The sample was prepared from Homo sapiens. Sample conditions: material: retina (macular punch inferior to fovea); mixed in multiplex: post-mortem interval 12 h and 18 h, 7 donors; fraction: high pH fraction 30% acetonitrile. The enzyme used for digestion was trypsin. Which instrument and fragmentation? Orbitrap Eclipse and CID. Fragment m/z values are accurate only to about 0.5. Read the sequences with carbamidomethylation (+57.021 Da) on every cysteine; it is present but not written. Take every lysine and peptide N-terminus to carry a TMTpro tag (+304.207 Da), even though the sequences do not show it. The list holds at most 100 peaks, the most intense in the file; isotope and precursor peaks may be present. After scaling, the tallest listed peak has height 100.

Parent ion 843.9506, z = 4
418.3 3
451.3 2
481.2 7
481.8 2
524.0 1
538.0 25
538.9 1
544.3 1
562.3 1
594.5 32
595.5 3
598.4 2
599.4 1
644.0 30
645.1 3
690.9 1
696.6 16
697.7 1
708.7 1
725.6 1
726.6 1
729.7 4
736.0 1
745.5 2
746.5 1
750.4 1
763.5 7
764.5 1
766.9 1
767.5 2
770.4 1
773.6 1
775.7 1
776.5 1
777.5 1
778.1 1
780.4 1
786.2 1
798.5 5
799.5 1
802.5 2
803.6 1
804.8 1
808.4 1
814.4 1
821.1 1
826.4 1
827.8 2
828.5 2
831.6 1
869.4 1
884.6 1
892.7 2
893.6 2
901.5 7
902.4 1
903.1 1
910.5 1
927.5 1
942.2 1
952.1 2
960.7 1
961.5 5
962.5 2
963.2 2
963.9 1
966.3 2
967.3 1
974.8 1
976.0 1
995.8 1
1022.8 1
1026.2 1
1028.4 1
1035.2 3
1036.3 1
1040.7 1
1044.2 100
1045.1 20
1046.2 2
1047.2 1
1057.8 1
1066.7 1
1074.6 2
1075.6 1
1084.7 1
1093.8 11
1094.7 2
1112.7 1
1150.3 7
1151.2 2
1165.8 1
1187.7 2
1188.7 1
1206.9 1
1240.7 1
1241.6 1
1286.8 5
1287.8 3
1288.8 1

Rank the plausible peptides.
LPPGEYILVPSTFEPNKDGDFCIR (very high, 99%)

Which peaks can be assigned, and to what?
b1 418.3; b7 2+ 538.0; b8 2+ or b3-H2O 594.5; b9 2+ 644.0; y15 3+ 696.6; y10 2+ 763.5; b5 798.5; b5 iso1 799.5; y11 2+ 827.8; y12 2+ 901.5; b6 961.5; b6 iso1 962.5; y15-H2O 2+ 1035.2; y15 2+ 1044.2; y16 2+ 1093.8; y17 2+ 1150.3; b9 1286.8; b9 iso1 1287.8

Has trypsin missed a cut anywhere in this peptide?
Missed after K17; count 1.

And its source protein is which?
Calpain-2 catalytic subunit (CAPN2, P17655), residues 477 to 500.

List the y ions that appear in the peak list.
y10, y11, y12, y15, y16 and y17.